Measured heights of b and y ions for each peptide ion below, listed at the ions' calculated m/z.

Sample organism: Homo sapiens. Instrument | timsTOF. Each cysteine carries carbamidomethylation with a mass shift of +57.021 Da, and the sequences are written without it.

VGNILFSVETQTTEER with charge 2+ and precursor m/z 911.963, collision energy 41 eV
271.140 90 b3
384.224 67 b4
433.204 86 y3
497.308 62 b5
635.299 58 y5
644.377 96 b6
731.409 49 b7
763.358 95 y6
864.406 83 y7
993.448 100 y8
1060.567 62 b10
1092.517 98 y9
1179.549 100 y10
1326.617 98 y11

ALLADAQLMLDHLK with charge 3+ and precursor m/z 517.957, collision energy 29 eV
260.197 22 y2
298.213 15 b3
369.250 37 b4
397.256 28 y3
484.277 39 b5
499.279 15 y8++
512.283 55 y4
534.797 28 y9++
555.314 17 b6
592.311 26 y10++
625.367 52 y5
627.829 78 y11++
683.372 18 b7
684.371 30 y12++
756.407 22 y6
869.491 100 y7
997.550 25 y8
1068.587 25 y9
1183.614 22 y10

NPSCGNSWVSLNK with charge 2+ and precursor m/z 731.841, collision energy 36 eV
212.103 55 b2
299.135 26 b3
374.240 51 y3
459.166 46 b4
461.272 100 y4
516.187 67 b5
560.340 58 y5
630.230 23 b6
746.420 30 y6
833.452 58 y7
903.341 29 b8
947.495 17 y8
1004.516 60 y9
1164.547 24 y10
1251.579 22 y11

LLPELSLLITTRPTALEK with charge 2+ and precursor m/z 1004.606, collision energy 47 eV
653.387 100 b6
766.471 97 b7
1129.658 52 y10
1242.742 60 y11
1355.826 74 y12

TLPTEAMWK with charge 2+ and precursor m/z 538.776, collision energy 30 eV
215.139 14 b2
333.192 18 y2
464.233 21 y3
535.270 9 y4
664.312 18 y5
744.360 17 b7
765.360 57 y6
862.413 100 y7
975.497 9 y8

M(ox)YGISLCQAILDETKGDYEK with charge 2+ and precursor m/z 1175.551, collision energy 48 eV
368.127 35 b3
439.219 100 y3
481.212 86 b4
611.267 32 y5
840.410 52 y7
969.452 94 y8
1084.479 88 y9
1197.563 68 y10
1310.647 42 y11
1381.649 74 b12
1381.685 65 y12